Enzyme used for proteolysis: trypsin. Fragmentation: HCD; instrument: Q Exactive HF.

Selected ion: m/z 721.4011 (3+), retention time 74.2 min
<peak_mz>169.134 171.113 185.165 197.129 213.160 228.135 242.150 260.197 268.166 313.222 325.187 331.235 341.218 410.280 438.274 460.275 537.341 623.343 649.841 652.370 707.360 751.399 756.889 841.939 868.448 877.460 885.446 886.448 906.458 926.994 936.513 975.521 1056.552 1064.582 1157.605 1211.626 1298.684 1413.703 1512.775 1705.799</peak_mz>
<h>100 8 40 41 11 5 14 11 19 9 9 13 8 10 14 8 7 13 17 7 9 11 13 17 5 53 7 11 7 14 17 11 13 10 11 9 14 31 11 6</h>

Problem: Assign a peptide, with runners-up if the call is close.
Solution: LVPVAGLVDSFQK(+57.02)QYEALK 90%

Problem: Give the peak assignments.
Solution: 169.134 int(VP-CO) | 171.113 int(VA) | 185.165 a2 | 197.129 int(VP) | 213.160 b2 | 228.135 int(VAG) | 242.150 int(AGL) | 260.197 y2 | 268.166 int(PVA) | 313.222 y3-H2O | 325.187 int(PVAG) | 331.235 y3 | 341.218 int(VAGL) | 438.274 int(PVAGL) | 460.275 y4 | 537.341 b6 | 623.343 y5 | 649.841 y10++ | 707.360 y11++ | 751.399 y6 | 756.889 y12++ | 841.939 y14++ | 868.448 y15-H2O++ | 877.460 y15++ | 926.994 y16++ | 936.513 y7 | 975.521 y17++ | 1064.582 y8 | 1298.684 y10 | 1413.703 y11 | 1512.775 y12